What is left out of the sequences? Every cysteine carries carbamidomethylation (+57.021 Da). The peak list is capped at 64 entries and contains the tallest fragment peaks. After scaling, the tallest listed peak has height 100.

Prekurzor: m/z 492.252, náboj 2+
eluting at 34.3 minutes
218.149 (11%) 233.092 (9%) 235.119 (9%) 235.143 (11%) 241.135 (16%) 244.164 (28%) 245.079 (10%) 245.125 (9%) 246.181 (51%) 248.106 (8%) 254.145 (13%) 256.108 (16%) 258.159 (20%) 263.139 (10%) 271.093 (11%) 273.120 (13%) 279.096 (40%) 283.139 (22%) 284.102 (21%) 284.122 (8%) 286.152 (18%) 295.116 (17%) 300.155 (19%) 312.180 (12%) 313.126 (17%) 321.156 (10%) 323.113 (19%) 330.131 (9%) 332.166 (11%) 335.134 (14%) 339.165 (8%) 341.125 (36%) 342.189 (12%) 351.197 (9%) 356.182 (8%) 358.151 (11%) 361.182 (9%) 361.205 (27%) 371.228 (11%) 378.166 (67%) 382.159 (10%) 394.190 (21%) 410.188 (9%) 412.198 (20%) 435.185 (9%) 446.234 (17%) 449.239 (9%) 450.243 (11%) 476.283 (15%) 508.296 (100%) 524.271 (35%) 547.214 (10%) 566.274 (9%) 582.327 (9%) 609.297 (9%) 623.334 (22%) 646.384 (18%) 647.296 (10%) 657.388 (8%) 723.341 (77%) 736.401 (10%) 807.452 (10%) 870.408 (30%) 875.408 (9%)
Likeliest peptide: IFGGYGVDR [0.90]
Modifications: none
Formula: C45H66N12O13
Monoisotopic mass: 982.4872 Da
Matched intensity: 13%
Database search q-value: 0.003
Measured neutral mass: 982.489 Da
Labelled peaks: {"y2-NH3": 273.120, "y4": 446.234, "y5": 609.297, "y7": 723.341, "y8": 870.408}

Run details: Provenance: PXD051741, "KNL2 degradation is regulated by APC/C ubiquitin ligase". Derived from Arabidopsis thaliana. Recorded for this sample: extract: IgG bead affinity purification, in-gel tryptic digest. The digest was prepared with trypsin. MS instrument: maXis.